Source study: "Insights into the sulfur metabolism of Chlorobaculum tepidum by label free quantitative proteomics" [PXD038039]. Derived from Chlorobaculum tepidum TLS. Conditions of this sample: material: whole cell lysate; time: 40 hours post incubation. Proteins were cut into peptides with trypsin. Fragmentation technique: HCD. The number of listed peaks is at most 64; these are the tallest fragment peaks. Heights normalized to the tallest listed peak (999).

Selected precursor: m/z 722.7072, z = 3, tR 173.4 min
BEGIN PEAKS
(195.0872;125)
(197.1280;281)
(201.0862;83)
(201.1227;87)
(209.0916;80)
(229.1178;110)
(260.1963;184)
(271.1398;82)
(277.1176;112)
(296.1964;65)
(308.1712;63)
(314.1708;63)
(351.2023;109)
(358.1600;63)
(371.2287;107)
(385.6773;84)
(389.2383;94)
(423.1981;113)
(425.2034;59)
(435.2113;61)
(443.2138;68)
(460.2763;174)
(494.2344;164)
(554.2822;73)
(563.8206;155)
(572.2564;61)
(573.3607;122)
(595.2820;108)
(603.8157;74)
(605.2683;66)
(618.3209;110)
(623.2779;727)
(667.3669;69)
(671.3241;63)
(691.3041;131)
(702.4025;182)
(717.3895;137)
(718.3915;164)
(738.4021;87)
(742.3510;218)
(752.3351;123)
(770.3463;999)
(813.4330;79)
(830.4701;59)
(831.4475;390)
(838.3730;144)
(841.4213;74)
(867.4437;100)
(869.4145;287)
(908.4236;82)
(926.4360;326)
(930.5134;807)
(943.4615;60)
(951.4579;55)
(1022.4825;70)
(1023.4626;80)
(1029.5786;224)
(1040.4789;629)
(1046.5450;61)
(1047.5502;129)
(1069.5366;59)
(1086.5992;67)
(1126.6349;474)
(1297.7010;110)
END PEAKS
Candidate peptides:
1. HGIDAEFVGNPVVEELAELK (99%)
Precursor error: -0.3 ppm | Share of listed intensity explained: 81% | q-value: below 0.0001 | From protein: Lipid-A-disaccharide synthase (lpxB, Q8KFP2) | Taxon: Chlorobaculum tepidum | Measured neutral mass: 2165.100 Da | Stretches of unproven order: H1-G2, L19-K20
Fragment matches: b2 = 195.0872 | internal PV = 197.1280 | internal AE = 201.0862 | internal ID-CO = 201.1227 | internal ID = 229.1178 | y2 = 260.1963 | internal VGN = 271.1398 | internal EF = 277.1176 | internal PVV = 296.1964 | b3 = 308.1712 | internal ELA = 314.1708 | internal VEE = 358.1600 | y3-H2O = 371.2287 | b7++ = 385.6773 | y3 = 389.2383 | b4 = 423.1981 | b8++ = 435.2113 | internal EELA = 443.2138 | y4 = 460.2763 | b5 = 494.2344 | internal PVVEE = 554.2822 | y10++ = 563.8206 | y5 = 573.3607 | a6 = 595.2820 | b6-H2O = 605.2683 | b6 = 623.2779 | internal PVVEEL = 667.3669 | y6 = 702.4025 | a7 = 742.3510 | b7-H2O = 752.3351 | b7 = 770.3463 | y7-H2O = 813.4330 | y7 = 831.4475 | a8 = 841.4213 | b8 = 869.4145 | b9-H2O = 908.4236 | b9 = 926.4360 | y8 = 930.5134 | y9 = 1029.5786 | b10 = 1040.4789 | y10 = 1126.6349 | y12 = 1297.7010